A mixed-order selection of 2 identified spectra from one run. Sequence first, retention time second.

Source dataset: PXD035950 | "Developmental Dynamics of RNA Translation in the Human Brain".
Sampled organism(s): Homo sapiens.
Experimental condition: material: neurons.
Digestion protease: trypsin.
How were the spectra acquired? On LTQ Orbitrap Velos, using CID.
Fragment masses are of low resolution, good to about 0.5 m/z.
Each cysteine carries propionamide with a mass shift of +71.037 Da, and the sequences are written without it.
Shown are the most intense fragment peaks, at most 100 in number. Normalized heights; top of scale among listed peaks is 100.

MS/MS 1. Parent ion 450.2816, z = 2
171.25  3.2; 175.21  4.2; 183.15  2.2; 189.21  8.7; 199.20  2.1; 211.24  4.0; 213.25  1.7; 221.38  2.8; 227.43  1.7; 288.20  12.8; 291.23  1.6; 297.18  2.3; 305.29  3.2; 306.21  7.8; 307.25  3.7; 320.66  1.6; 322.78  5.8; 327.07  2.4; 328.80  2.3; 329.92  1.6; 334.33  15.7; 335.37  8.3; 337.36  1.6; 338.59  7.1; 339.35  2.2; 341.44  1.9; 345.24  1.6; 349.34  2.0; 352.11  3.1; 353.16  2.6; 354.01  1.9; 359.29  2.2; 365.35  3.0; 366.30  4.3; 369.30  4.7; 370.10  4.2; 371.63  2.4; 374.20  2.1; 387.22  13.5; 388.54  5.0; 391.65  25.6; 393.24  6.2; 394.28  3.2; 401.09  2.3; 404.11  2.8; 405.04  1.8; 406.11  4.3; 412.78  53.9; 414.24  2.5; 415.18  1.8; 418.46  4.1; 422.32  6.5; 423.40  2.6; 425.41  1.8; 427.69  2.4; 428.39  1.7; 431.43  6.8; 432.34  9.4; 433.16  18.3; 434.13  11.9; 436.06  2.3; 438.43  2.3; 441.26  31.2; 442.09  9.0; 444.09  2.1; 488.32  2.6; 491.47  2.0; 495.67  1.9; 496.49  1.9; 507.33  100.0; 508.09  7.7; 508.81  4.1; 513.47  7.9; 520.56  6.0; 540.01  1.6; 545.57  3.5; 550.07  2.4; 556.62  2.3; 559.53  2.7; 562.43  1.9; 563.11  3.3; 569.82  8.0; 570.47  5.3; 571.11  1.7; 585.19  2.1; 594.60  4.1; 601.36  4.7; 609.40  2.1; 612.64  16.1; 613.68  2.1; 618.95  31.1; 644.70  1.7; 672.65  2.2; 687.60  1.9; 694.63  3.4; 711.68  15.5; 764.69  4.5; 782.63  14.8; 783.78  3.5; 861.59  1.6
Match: VLQATVVAV, probability 0.99
Peaks accounted for: {"171.25": "y(2)-18", "189.21": "y(2)", "288.20": "y(3)", "387.22": "y(4)", "441.26": "p-18^2", "513.47": "b(5)", "559.53": "y(6)", "612.64": "b(6)", "613.68": "b(6) M+1", "694.63": "b(7)-17", "711.68": "b(7)", "764.69": "b(8)-18", "782.63": "b(8)", "783.78": "b(8) M+1"}
Eluted at 72.4 min

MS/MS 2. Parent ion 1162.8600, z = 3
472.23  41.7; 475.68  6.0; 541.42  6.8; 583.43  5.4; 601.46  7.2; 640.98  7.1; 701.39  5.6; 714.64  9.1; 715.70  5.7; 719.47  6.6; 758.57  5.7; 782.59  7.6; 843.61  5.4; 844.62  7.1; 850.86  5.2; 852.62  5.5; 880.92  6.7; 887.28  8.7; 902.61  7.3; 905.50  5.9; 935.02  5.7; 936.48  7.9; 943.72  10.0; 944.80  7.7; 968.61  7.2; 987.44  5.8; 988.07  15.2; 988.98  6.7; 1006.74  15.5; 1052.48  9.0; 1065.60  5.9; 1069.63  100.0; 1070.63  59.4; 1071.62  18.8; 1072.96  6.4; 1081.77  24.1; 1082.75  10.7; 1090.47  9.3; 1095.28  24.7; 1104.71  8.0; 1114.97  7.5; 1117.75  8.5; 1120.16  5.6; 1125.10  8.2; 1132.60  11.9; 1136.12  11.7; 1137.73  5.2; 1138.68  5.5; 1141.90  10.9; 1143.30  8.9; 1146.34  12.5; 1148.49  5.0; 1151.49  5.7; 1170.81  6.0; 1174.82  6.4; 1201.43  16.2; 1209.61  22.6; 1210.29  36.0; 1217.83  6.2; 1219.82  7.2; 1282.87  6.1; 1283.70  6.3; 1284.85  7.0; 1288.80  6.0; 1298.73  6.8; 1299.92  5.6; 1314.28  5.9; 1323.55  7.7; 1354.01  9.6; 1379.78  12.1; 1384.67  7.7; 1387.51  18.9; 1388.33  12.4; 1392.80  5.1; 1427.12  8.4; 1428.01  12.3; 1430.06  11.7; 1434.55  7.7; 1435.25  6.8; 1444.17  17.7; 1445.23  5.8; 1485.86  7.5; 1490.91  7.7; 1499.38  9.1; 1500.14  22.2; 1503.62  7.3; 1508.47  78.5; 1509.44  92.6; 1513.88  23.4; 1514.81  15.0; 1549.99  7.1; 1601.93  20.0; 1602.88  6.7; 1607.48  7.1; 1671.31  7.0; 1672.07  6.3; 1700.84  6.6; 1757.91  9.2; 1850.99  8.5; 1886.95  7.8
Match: KGPAESPDEGITTTEGEGECEQTPEELEPVEK, probability 0.99
Peaks accounted for: {"472.23": "y(4)", "541.42": "b(11)^2", "583.43": "y(5)-18", "601.46": "y(5)", "714.64": "y(6)", "782.59": "b(8)", "843.61": "y(7)", "943.72": "b(19)^2", "968.61": "b(10)", "1069.63": "y(9)", "1070.63": "y(9) M+1", "1081.77": "b(11)", "1082.75": "b(11) M+1", "1095.28": "b(21)^2", "1170.81": "y(10)", "1209.61": "b(23)^2", "1283.70": "b(13)", "1288.80": "y(23)^2", "1298.73": "y(11)", "1299.92": "y(11) M+1", "1384.67": "b(14)", "1387.51": "b(26)^2", "1428.01": "y(12)", "1499.38": "b(28)-18^2", "1508.47": "b(28)^2", "1513.88": "b(15)", "1514.81": "b(15) M+1", "1601.93": "y(13)"}
Eluted at 61.6 min